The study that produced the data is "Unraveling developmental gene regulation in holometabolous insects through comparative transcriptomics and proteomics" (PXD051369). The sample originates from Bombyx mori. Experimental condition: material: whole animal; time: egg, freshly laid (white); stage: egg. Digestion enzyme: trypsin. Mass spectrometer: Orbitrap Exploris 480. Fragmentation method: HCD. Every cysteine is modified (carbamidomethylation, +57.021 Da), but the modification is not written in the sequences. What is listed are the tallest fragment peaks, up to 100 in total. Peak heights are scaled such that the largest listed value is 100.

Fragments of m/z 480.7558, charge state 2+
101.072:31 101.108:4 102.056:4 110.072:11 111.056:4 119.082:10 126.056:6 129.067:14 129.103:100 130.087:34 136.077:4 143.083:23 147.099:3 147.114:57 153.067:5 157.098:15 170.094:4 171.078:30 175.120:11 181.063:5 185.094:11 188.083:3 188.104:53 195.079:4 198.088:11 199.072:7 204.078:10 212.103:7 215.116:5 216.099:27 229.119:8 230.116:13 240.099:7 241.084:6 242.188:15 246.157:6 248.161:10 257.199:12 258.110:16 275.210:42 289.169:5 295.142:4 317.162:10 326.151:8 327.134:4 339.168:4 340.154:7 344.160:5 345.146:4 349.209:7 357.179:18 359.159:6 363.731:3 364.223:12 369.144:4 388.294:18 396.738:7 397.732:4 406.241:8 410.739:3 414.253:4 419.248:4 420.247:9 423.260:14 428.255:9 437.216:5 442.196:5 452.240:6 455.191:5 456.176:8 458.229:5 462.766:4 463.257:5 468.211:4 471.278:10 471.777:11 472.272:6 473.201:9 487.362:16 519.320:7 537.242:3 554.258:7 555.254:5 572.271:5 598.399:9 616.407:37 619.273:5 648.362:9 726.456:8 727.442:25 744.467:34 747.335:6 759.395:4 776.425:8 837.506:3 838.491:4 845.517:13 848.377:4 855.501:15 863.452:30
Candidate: PSQEVATTK (prob. 0.99)
Mods: none | Elemental formula: C40H69N11O16 | Precursor mass error: +4.9 ppm | Bonds covered: 8 of 8 | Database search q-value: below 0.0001 | Source protein: 26S proteasome non-ATPase regulatory subunit 7 (733131, Q1HPL3) | Species: Bombyx mori
Fragment annotation:
101.072,imm. Q
101.108,imm. K
102.056,imm. E
129.103,y1-H2O+
130.087,y1-NH3+
147.114,y1+
157.098,a2+
185.094,b2+
248.161,y2+
295.142,b3-H2O+
349.209,y3+
420.247,y4+
442.196,b4+
519.320,y5+
648.362,y6+
759.395,y7-NH3+
776.425,y7+
863.452,y8+
Another precursor seems to contribute: NTQEVIKK/2 at m/z 480.28, with b2+ 216.099, y2+ 275.210, b3+ 344.160, y3+ 388.294, b4+ 473.201, y4+ 487.362, b5+ 572.271, y5+ 616.407, y6+ 744.467, y7+ 845.517